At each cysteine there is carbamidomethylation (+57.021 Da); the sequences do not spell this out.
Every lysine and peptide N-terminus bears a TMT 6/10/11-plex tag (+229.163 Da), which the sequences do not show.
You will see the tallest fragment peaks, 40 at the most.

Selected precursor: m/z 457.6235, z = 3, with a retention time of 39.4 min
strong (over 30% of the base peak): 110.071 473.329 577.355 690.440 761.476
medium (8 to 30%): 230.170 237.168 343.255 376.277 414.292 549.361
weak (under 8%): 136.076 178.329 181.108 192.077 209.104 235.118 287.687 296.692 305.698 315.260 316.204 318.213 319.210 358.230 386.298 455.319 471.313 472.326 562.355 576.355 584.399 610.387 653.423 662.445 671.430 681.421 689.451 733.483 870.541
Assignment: LAYIAHPK (confidence 0.99)
Chemical formula: C60[13C]8H109N13[15N]2O14; Calculated mass: 1369.8488 Da; Intensity explained: 91%; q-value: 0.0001; Protein match: Large ribosomal subunit protein eL29 (RPL29, P47914); Position in protein: 96-103; Protein's organism: Homo sapiens; Neutral mass: 1369.849 Da; Order not shown by the fragments: none
Explained peaks:
y1: 376.277
y2: 473.329
y2++: 237.168
y3: 610.387
y3++: 305.698
y4: 681.421
b1: 343.255
b2: 414.292
b3: 577.355
b4: 690.440
b5: 761.476
y2-H2O: 455.319
a1: 315.260
a2: 386.298
a3: 549.361
a4: 662.445
a5: 733.483
int AH-CO: 181.108
int AH: 209.104
int HP: 235.118
Imm-H: 110.071
Imm-Y: 136.076
intact tag: 230.170

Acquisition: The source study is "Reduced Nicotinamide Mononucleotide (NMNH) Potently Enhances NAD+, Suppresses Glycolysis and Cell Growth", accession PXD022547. Sample from Homo sapiens. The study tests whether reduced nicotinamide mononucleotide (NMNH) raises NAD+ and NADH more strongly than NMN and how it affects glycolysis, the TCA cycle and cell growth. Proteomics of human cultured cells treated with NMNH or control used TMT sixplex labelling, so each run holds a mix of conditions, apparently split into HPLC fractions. Sample details: material: cultured cells. The digesting enzyme was trypsin. Acquisition details: instrument Orbitrap Fusion Lumos, fragmentation HCD.